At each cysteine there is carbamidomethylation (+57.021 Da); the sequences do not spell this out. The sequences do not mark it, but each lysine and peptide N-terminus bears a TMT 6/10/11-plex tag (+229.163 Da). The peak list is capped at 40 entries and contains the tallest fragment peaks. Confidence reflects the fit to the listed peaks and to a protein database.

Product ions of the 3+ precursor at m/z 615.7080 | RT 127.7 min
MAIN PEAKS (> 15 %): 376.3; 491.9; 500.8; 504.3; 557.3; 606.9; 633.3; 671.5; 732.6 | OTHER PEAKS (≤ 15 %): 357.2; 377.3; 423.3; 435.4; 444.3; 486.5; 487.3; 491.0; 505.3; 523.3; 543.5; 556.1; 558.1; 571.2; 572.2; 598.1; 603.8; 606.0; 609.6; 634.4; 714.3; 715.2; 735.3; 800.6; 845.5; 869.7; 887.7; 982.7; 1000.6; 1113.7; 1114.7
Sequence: ELVSAASLIVEQK
Chance of being right: 0.99
Other candidates: nothing close
Modifications: only the fixed ones; Precursor mass error: -0.2 ppm; Backbone bonds with an ion: 7 of 12; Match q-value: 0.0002; From protein: Glucosamine 6-phosphate N-acetyltransferase (PAPYR_4182, A0ABQ8UQG8); Position in protein: 72-84; Species: Paratrimastix pyriformis; Residues the ladder does not order: E1-A6
Annotated peaks: 376.3 -> y1 | 377.3 -> y1 isotope | 423.3 -> y5^2 | 435.4 -> b7-18^2 | 486.5 -> y2-18 | 491.9 -> b8-18^2 | 500.8 -> b8^2 | 504.3 -> y2 | 505.3 -> y2 isotope | 523.3 -> y7^2 | 543.5 -> a3 | 557.3 -> b9^2 | 598.1 -> b10-18^2 | 606.9 -> b10^2 | 633.3 -> y3 | 634.4 -> y3 isotope | 671.5 -> b11^2 | 732.6 -> y4 | 800.6 -> b6 | 845.5 -> y5 | 887.7 -> b7 | 982.7 -> b8-18 | 1000.6 -> b8 | 1113.7 -> b9 | 1114.7 -> b9 isotope

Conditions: organism=Paratrimastix pyriformis. Digestion was done with trypsin. Data were collected with CID fragmentation on Orbitrap Fusion. MS2 resolution: low (0.5 m/z tolerance).